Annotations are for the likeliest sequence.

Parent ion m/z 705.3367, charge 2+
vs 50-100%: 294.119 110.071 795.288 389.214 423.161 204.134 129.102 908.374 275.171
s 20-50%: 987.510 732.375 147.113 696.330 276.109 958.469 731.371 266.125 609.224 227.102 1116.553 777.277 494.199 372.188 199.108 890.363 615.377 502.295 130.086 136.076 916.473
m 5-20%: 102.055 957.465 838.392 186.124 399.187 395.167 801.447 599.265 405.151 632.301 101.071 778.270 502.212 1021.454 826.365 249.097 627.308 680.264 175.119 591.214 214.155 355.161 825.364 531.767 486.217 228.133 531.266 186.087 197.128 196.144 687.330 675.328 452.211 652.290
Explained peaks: y1 (147.113) | y2 (204.134) | y3 (275.171) | y4 (389.214) | y5 (502.295) | y6 (615.377) | y8 (801.447) | y9 (916.473) | y10 (987.510) | y11 (1116.553) | y12++ (627.308) | b2 (294.119) | b3 (423.161) | b4 (494.199) | b5 (609.224) | b6 (680.264) | b7 (795.288) | b8 (908.374) | b9 (1021.454) | y1-H2O (129.102) | y1-NH3 (130.086) | y2-H2O (186.124) | y4-NH3 (372.188) | b2-H2O (276.109) | b3-H2O (405.151) | b5-H2O (591.214) | b7-H2O (777.277) | b7-NH3 (778.270) | b8-H2O (890.363) | a2 (266.125) | a3 (395.167) | parent-H2O++ (696.330) | int. NA (186.087) | int. IN (228.133) | immonium Q (101.071) | immonium E (102.055) | immonium H (110.071)
Best match: (+27.99)-QHEADADLINAGK
Est. probability: 90%
Modified residues: formylation on the N-terminus | Chemical formula: C58H92N18O23 | Bond coverage: 12 of 12 | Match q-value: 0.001 | Species: Homo sapiens | Residues the ladder does not order: none

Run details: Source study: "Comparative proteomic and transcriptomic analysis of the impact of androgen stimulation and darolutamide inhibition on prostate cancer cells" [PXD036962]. Sample origin: Homo sapiens. Recorded for this sample: strain: VCaP; material: prostate cancer cell line. The sample was digested using trypsin. How were the spectra acquired? On Q Exactive Plus, using HCD.